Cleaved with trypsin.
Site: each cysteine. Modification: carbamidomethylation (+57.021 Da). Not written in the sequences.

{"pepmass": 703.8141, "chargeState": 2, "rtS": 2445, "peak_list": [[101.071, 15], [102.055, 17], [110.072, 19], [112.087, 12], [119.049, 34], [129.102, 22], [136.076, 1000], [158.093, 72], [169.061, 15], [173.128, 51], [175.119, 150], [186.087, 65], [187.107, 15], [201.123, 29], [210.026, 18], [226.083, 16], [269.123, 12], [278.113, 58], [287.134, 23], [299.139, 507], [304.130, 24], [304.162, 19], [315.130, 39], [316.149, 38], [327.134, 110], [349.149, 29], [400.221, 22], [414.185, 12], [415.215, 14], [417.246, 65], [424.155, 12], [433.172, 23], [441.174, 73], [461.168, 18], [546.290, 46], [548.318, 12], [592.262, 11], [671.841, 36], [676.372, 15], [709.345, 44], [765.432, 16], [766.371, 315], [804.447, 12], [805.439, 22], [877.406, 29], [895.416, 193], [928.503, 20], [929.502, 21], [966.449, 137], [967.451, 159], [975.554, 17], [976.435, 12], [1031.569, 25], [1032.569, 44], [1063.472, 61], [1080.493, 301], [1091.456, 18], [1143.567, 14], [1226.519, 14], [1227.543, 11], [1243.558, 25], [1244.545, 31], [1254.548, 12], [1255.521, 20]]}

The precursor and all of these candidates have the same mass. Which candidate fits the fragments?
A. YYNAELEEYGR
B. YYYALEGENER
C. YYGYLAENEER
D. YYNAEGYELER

D

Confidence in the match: confident, 99%
Matched peaks: imm. Y 136.076, a2+ 299.139, y6+ 766.371, y9+ 1080.493, y7+ 895.416, y8+ isotope 967.451, y1+ 175.119, y8+ 966.449, b2+ 327.134, b3+ 441.174, y1-NH3+ 158.093, internal NA 186.087, y3+ 417.246, y9-NH3+ 1063.472, internal YN 278.113, y4+ 546.290, y5+ 709.345, internal NAE 315.130, internal YNA 349.149, y7-H2O+ 877.406, y10+ 1243.558, y2-NH3+ 287.134, y3-NH3+ 400.221, y2+ 304.162, imm. E 102.055, y10-NH3+ 1226.519, imm. R-NH3 112.087, b3-NH3+ 424.155